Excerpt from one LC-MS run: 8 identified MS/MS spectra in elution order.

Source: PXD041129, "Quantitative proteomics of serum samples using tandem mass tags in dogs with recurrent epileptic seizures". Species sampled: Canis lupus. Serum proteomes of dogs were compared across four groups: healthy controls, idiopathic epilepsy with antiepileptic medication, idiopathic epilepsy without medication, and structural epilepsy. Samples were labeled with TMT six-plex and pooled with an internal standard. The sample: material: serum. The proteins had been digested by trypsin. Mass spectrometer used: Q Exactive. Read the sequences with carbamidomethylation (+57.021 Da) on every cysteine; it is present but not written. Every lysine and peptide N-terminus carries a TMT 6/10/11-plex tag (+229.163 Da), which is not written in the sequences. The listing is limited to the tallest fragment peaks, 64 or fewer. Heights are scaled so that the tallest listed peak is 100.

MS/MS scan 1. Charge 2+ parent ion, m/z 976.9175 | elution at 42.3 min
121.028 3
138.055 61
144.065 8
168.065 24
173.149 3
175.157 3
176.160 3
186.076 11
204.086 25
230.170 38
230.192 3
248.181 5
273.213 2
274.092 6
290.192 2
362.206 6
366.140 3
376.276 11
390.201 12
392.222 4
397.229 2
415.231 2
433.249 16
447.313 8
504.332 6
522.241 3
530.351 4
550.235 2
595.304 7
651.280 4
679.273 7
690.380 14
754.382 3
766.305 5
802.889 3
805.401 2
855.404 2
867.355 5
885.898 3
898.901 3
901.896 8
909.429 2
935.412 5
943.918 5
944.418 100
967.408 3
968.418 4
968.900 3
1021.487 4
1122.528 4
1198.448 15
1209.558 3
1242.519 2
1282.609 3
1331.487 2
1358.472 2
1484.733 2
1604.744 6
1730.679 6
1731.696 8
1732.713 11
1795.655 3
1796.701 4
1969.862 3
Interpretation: CCESTSEDCM(+15.99)AK as its M+1 isotope
Confidence: confident, 99%
Chemical formula: C69[13C]8H128N18[15N]2O30S4
Protein match: Vitamin D-binding protein (GC, A0A8P0TJY2)
Protein positions: 282-293
Organism: Canis lupus
Measured neutral mass: 1951.820 Da (M+1 peak)
What each peak is: 230.17: intact tag; 362.21: a1; 376.28: y1; 390.20: b1; 447.31: y2; 522.24: a2; 530.35: y3-CH4SO; 550.24: b2; 651.28: a3; 679.27: b3; 690.38: y4-CH4SO; 754.38: y4; 766.31: b4; 867.36: b5; 944.42: p-CH4SO 2+; 967.41: p-H2O 2+; 1021.49: y7-CH4SO; 1122.53: y8-CH4SO; 1198.45: b8; 1209.56: y9-CH4SO; 1358.47: b9

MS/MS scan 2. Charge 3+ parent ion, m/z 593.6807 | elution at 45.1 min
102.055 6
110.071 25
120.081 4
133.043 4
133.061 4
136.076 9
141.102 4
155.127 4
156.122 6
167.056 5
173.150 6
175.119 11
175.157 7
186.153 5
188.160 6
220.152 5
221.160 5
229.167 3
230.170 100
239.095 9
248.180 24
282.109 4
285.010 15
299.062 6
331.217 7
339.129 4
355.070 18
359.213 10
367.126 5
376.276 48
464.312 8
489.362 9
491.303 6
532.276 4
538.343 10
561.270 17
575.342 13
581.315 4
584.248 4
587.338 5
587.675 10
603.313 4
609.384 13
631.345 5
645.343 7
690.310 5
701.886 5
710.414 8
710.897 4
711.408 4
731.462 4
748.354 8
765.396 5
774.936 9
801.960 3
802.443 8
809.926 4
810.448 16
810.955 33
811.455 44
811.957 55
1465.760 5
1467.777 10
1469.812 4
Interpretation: ESDEKNQIK as its M+1 isotope
Confidence: confident, 99%
Chemical formula: C68[13C]12H135N16[15N]3O25
Protein match: Apolipoprotein B (APOB, A0A8I3S4D1)
Protein positions: 3917-3925
Organism: Canis lupus
Measured neutral mass: 1778.020 Da (M+1 peak)
What each peak is: 102.06: E immonium; 230.17: intact tag; 331.22: a1; 359.21: b1; 376.28: y1; 489.36: y2; 561.27: b3; 581.32: b6 2+; 587.34: p-H2O 3+; 587.68: p-NH3 3+; 609.38: y6 2+; 645.34: b7 2+; 690.31: b4; 701.89: b8 2+; 710.41: y8 2+; 731.46: y4

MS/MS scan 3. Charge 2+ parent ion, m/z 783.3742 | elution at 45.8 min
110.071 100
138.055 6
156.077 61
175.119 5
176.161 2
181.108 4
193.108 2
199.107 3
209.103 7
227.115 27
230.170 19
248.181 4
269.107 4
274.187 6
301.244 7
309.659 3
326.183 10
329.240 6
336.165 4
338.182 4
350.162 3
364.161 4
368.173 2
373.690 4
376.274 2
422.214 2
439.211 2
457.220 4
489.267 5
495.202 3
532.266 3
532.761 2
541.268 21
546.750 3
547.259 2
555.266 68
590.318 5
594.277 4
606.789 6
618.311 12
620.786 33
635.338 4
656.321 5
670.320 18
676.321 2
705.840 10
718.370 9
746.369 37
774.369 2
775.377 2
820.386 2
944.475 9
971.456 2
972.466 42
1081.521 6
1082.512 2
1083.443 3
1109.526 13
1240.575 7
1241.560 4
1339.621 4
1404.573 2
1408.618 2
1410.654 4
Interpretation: VCEQPEHMVAH
Confidence: confident, 99%
Chemical formula: C63[13C]4H105N18[15N]O20S2
Mass error: +0.6 ppm
Protein match: Alpha-2-macroglobulin (A2M, A0A8C0PDB0)
Protein positions: 690-700
Organism: Canis lupus
Measured neutral mass: 1564.734 Da
Specificity: one end was not made by the enzyme
What each peak is: 110.07: H immonium; 156.08: y1; 209.10: y2-H2O; 227.12: y2; 230.17: intact tag; 269.11: int HM; 301.24: a1; 326.18: y3; 329.24: b1; 364.16: int PEH; 368.17: int HMV; 439.21: y4-H2O; 457.22: y4; 489.27: b2; 495.20: int PEHM; 546.75: b7-NH3 2+; 555.27: b7 2+; 590.32: a3; 594.28: y5; 618.31: b3; 620.79: b8 2+; 670.32: b9 2+; 705.84: b10 2+; 746.37: b4; 774.37: p-H2O 2+; 820.39: y7; 944.48: a6; 972.47: b6; 1109.53: b7; 1240.58: b8; 1339.62: b9; 1410.65: b10

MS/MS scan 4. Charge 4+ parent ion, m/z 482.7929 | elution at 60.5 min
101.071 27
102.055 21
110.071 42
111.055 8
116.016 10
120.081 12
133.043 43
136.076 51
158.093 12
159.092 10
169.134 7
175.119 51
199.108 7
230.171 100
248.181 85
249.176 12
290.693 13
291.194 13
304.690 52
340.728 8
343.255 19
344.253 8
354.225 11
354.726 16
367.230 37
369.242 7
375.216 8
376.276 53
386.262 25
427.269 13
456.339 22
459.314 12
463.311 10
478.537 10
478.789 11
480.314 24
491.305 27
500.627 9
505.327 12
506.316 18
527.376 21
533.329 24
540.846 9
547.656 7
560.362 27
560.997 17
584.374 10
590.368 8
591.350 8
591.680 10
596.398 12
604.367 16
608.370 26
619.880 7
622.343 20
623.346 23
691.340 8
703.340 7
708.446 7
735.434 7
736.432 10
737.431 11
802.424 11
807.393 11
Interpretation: IIACASYKPSK as its M+3 isotope
Confidence: confident, 99%
Chemical formula: C79[13C]12H152N17[15N]3O22S
Measured neutral mass: 1927.142 Da (M+3 peak)
What each peak is: 133.04: C(cam) immonium; 136.08: Y immonium; 230.17: intact tag; 343.26: b1; 376.28: y1; 456.34: b2; 459.31: y4 2+; 463.31: y2; 527.38: b3; 540.85: y5 2+; 560.36: y3; 619.88: y7 2+

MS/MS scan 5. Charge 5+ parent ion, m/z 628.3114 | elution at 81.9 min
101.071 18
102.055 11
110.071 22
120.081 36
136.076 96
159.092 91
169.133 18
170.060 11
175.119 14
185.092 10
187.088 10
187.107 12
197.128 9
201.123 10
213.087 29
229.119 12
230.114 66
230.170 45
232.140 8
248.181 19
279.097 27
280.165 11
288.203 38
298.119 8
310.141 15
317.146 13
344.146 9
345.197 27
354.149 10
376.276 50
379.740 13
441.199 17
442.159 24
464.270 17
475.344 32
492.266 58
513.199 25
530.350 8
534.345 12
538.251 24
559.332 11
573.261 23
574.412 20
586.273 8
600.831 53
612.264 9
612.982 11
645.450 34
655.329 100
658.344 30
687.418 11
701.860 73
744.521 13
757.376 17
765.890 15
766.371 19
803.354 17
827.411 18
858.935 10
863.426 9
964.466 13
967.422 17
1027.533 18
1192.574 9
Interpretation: DFYPPDIDVEWQSN(+0.98)GQQEPERK as its M+1 isotope
Confidence: probable, 85%
Chemical formula: C134[13C]8H208N32[15N]2O46
Measured neutral mass: 3136.521 Da (M+1 peak)
What each peak is: 101.07: Q immonium; 102.06: E immonium; 120.08: F immonium; 136.08: Y immonium; 159.09: W immonium; 185.09: int PD-CO; 201.12: int DI-CO; 213.09: int PD; 229.12: int DI; 230.17: intact tag; 310.14: int PPD; 344.15: int DID; 345.20: b1; 376.28: y1; 379.74: y4 2+; 441.20: int PDID; 464.27: a2; 492.27: b2; 538.25: int PPDID; 600.83: y8 2+; 655.33: b3; 658.34: y9 2+; 701.86: y10 2+; 757.38: y11-NH3 2+; 765.89: y11 2+; 858.94: y12 2+; 964.47: b6; 1192.57: b8

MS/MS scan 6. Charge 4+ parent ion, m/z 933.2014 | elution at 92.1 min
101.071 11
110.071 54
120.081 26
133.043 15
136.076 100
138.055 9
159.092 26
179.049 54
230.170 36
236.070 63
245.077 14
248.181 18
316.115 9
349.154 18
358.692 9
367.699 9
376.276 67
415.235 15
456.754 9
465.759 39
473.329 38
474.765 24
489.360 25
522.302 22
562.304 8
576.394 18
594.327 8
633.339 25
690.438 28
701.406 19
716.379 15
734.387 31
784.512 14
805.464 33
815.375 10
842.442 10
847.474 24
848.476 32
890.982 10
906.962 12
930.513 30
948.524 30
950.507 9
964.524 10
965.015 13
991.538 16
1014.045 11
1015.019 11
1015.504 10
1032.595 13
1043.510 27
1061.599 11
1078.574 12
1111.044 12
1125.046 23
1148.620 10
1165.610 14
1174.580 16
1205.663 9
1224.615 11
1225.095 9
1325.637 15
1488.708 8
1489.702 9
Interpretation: SGSTATLTISGLQAEDEADYYCSSWDNSLK as its M+2 isotope
Confidence: confident, 98%
Chemical formula: C154[13C]8H249N37[15N]2O59S
Measured neutral mass: 3728.776 Da (M+2 peak)
What each peak is: 101.07: Q immonium; 133.04: C(cam) immonium; 136.08: Y immonium; 159.09: W immonium; 230.17: intact tag; 245.08: int ED; 316.12: int AED; 376.28: y1; 489.36: y2; 562.30: b4; 576.39: y3; 633.34: b5; 690.44: y4; 716.38: b6-H2O; 734.39: b6; 805.46: y5; 847.47: b7; 848.48: b7 iso1; 930.51: b8-H2O; 948.52: b8; 991.54: y6; 1061.60: b9; 1078.57: y7; 1148.62: b10; 1165.61: y8; 1205.66: b11; 1325.64: y9; 1488.71: y10; 1489.70: y10 iso1

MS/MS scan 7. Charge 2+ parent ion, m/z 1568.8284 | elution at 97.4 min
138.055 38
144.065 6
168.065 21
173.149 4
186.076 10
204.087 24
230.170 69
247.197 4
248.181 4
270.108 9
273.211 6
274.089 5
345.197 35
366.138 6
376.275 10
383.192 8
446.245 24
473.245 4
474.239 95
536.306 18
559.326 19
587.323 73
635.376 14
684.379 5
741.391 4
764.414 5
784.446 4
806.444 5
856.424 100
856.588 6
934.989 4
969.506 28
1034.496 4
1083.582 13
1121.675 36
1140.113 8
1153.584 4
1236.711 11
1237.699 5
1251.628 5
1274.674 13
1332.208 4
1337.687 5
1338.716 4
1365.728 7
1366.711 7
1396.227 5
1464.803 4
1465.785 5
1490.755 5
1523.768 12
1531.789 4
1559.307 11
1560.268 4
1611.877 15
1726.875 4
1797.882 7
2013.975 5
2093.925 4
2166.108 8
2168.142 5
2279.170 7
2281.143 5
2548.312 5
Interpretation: DELPGDLPSLAADFVEDKEVCK as its M+2 isotope
Confidence: confident, 99%
Chemical formula: C130[13C]12H227N28[15N]3O45S
Protein match: Albumin (ALB, P49822)
Protein positions: 320-341
Organism: Canis lupus
Measured neutral mass: 3135.642 Da (M+2 peak)
What each peak is: 230.17: intact tag; 270.11: int PGD; 345.20: b1; 376.28: y1; 383.19: int LPGD; 446.25: a2; 474.24: b2; 536.31: y2; 559.33: a3; 587.32: b3; 635.38: y3; 684.38: b4; 741.39: b5; 764.41: y4; 856.42: b6; 934.99: y12 2+; 969.51: b7; 1083.58: y15 2+; 1121.68: y5; 1140.11: y16 2+; 1153.58: b9; 1236.71: y6; 1274.67: y19 2+; 1365.73: y7; 1464.80: y8; 1523.77: b13; 1559.31: p-NH3 2+; 1611.88: y9; 1726.88: y10; 2013.98: b17; 2166.11: y15; 2548.31: y19

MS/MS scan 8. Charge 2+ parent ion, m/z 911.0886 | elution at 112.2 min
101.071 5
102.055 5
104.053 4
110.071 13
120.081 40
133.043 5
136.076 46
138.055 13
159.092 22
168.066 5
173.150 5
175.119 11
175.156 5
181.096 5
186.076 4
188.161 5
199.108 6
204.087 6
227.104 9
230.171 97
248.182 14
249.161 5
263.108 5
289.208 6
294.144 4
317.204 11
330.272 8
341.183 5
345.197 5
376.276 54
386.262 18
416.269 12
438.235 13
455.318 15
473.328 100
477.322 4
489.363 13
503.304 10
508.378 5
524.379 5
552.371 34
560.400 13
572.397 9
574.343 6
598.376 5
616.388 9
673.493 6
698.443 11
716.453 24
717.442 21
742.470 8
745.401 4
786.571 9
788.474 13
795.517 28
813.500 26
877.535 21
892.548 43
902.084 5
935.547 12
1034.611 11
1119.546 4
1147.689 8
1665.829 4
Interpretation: SVSLTAFVLIALK as its M+1 isotope
Confidence: confident, 99%
Chemical formula: C81[13C]8H152N16[15N]2O21
Protein match: Complement C3 (C3, A0A8C0NYP3)
Protein positions: 1190-1202
Organism: Canis lupus
Measured neutral mass: 1820.163 Da (M+1 peak)
What each peak is: 120.08: F immonium; 230.17: intact tag; 289.21: a1; 317.20: b1; 376.28: y1; 416.27: b2; 489.36: y2; 503.30: b3; 552.37: y8 2+; 560.40: y3; 598.38: b4-H2O; 616.39: b4; 673.49: y4; 717.44: b5; 786.57: y5; 788.47: b6; 902.08: p-NH3 2+; 935.55: b7; 1034.61: b8; 1147.69: b9